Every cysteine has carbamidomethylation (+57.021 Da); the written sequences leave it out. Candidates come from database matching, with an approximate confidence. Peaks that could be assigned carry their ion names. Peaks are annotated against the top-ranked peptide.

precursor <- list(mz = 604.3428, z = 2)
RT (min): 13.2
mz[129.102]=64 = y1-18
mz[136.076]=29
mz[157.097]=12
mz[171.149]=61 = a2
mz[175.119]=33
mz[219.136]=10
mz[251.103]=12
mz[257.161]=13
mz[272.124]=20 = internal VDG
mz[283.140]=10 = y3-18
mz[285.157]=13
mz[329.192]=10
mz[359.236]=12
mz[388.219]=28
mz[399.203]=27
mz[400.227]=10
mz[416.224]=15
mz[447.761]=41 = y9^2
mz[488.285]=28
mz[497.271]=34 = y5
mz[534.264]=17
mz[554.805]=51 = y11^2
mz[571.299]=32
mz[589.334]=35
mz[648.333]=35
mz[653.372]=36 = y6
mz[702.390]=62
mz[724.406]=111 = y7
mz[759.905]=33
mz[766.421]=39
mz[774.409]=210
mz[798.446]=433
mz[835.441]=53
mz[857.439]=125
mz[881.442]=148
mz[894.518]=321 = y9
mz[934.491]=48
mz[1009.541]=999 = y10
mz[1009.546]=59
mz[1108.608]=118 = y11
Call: VVDGLARPVD(-18.01)GK (very weak, 25%)
Neutral mass: 1206.671 Da

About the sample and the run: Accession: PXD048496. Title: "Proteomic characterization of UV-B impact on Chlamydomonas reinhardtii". Species: Chlamydomonas reinhardtii. Sample details: material: cells, membrane-enriched pellet; treatment: UV-B; time: 16 h; medium: High Salt Medium. Proteins were digested with trypsin. Recorded on Q Exactive HF.